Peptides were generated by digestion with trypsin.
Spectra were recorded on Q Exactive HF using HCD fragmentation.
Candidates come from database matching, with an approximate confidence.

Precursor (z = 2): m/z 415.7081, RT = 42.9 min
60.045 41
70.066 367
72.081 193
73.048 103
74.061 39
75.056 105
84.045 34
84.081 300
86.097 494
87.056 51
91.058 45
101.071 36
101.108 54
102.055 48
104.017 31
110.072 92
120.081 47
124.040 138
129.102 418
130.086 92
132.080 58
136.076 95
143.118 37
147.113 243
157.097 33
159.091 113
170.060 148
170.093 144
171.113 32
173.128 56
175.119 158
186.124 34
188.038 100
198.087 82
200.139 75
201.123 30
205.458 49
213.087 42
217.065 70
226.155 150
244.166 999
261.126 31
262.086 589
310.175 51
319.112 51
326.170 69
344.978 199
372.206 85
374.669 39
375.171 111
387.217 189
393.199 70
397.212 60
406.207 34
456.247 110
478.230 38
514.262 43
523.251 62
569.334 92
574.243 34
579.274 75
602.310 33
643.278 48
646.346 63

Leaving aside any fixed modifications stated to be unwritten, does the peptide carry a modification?
Yes, the peptide has carbamidomethylation on the N-terminus and oxidation on M2.

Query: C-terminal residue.
Lysine (K).

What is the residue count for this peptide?
A total of 7 residues.

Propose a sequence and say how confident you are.
[Carbamidomethyl]-GM[Oxidation]LPDPK
ID confidence: 90%

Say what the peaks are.
147.11 is y1; 244.17 is y2; 456.25 is y4; 569.33 is y5; 262.09 is b2; 375.17 is b3; 129.10 is y1-H2O; 130.09 is y1-NH3; 226.16 is y2-H2O; 198.09 is b2-CH4SO; 523.25 is b5-CH4SO; 87.06 is a1; 213.09 is int(PD); 261.13 is int(M[Oxidation]L); 326.17 is int(LPD); 70.07 is immonium P; 84.08 is immonium K-NH3; 86.10 is immonium L/I; 101.11 is immonium K

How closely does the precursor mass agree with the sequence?
theoretical_mz=415.7075; error=+1.5 ppm.

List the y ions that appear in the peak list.
y1, y2, y4 and y5.